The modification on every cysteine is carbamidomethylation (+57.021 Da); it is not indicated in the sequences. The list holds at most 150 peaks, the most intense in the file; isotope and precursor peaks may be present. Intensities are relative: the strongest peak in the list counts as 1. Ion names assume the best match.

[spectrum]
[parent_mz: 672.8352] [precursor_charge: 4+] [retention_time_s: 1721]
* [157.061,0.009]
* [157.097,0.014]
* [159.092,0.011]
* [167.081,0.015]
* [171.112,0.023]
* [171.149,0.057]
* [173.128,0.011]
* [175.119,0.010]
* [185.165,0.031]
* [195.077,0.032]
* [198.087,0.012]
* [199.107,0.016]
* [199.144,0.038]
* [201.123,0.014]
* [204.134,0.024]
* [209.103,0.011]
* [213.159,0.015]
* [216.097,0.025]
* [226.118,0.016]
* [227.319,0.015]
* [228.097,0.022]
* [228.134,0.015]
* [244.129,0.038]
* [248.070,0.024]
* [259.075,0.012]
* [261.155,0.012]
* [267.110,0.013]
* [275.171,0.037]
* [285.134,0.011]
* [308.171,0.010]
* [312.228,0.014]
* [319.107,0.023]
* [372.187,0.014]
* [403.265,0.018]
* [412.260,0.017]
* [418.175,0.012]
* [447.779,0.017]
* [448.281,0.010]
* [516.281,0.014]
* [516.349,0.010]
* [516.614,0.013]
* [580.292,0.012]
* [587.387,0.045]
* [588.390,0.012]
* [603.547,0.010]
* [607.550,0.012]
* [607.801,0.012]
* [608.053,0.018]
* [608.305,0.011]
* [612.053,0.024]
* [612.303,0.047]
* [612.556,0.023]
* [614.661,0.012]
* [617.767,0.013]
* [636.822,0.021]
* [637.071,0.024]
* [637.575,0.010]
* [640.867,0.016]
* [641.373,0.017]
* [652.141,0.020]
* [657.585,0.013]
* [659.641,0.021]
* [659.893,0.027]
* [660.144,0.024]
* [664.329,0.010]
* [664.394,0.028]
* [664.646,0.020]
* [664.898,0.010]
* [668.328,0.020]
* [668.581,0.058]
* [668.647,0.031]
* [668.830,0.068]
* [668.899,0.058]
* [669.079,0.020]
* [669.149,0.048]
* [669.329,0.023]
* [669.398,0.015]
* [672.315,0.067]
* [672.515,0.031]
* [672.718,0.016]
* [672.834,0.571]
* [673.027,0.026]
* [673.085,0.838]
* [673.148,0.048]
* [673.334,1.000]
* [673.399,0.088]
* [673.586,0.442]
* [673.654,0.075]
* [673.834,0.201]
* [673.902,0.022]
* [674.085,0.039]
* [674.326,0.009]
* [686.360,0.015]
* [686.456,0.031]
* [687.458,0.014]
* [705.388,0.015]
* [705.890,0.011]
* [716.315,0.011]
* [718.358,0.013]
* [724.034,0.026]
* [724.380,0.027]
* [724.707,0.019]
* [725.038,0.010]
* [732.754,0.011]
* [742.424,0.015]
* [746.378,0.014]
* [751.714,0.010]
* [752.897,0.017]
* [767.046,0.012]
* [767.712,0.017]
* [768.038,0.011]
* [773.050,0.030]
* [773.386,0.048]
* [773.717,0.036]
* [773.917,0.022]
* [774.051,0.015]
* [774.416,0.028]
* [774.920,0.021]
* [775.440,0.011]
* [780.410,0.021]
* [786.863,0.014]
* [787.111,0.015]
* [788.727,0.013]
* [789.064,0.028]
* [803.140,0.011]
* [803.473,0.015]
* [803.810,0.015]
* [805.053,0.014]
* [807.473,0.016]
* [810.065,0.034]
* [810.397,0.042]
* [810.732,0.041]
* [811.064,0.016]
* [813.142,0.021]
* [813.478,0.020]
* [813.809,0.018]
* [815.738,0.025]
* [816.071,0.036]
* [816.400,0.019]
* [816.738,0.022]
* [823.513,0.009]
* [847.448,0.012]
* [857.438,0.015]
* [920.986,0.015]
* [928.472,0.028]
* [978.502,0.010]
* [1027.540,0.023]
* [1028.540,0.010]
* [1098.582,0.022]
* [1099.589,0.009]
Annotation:
mz,ion
673.334,parent^4 iso2
673.085,parent^4 iso1
672.834,parent^4
673.586,parent^4 iso3
668.830,parent-NH3^4 iso1
668.581,parent-NH3^4
773.386,y21^3 iso1
612.303,y22^4 iso1
587.387,y6
244.129,b3
275.171,y3
773.717,y21^3 iso2
816.071,y22^3 iso1
686.456,y7
773.050,y21^3
774.416,y15^2 iso1
724.034,y20^3
815.738,y22^3
612.053,y22^4
204.134,y2
637.071,y23^4 iso1
612.556,y22^4 iso2
669.329,parent-NH3^4 iso3
816.738,y22^3 iso3
773.917,y15^2
774.920,y15^2 iso2
636.822,y23^4
669.079,parent-NH3^4 iso2
668.328,parent-H2O^4
816.400,y22^3 iso2
403.265,y4
447.779,y9^2
412.260,y8^2
641.373,y13^2 iso1
226.118,b3-H2O
640.867,y13^2
774.051,y21^3 iso3
705.388,y14^2
920.986,y17^2
372.187,b4
687.458,y7 iso1
516.281,y15^3
516.614,y15^3 iso1
588.390,y6 iso1
847.448,y16^2
705.890,y14^2 iso1
448.281,y9^2 iso1
308.171,internal AHV
516.349,y5
823.513,y8
Proposed peptide: SGVQM[Oxidation]NTNFFHESGLEAHVALKAGK (99%)
Elemental formula: C117H182N34O37S
Calculated mass: 2687.3126 Da
Precursor error: -0.3 ppm
Matched intensity: 64%
Bond coverage: 17 of 24
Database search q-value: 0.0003
Precursor neutral mass: 2687.312 Da

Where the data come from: The sample: material: plasma. Enzymatic digestion was performed using trypsin. Precursors were fragmented using HCD.